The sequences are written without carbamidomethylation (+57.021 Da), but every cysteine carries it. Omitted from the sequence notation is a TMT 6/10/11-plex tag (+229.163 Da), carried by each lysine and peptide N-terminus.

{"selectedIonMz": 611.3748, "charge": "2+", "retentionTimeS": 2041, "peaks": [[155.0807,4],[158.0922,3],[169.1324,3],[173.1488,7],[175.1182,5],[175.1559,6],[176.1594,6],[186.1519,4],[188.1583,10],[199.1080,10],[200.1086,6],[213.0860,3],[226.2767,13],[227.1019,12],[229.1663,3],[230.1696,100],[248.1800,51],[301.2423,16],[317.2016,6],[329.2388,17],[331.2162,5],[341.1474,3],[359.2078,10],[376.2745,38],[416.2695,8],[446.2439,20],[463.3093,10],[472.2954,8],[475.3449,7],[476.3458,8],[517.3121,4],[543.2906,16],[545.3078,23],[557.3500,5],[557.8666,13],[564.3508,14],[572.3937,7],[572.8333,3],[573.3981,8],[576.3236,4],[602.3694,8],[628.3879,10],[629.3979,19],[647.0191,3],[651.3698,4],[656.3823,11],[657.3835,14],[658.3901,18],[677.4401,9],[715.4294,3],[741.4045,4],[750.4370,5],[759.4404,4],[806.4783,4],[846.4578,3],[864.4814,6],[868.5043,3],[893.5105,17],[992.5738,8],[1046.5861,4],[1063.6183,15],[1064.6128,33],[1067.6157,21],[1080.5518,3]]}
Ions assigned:
| m/z | ion |
|---|---|
| 230.1696 | intact tag |
| 301.2423 | a1 |
| 329.2388 | b1 |
| 376.2745 | y1 |
| 416.2695 | b2 |
| 463.3093 | y2 |
| 517.3121 | a3 |
| 545.3078 | b3 |
| 564.3508 | y3 |
| 602.3694 | parent-18^2 |
| 658.3901 | b4 |
| 677.4401 | y4 |
| 759.4404 | b5 |
| 806.4783 | y5 |
| 893.5105 | y6 |
Best hit: VSELTSK
Confidence: firm
Modified residues: only the fixed ones
Chemical formula: C48[13C]8H98N10[15N]2O17
Mass error: -2.6 ppm
Explained intensity: 40%
Cleavages seen: 6 of 6
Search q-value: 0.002
Taxon: Homo sapiens

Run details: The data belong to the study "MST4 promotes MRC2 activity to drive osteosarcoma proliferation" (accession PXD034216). The sample is from Homo sapiens. Proteins were cut into peptides with trypsin. MS/MS on Orbitrap Fusion, fragmentation by HCD.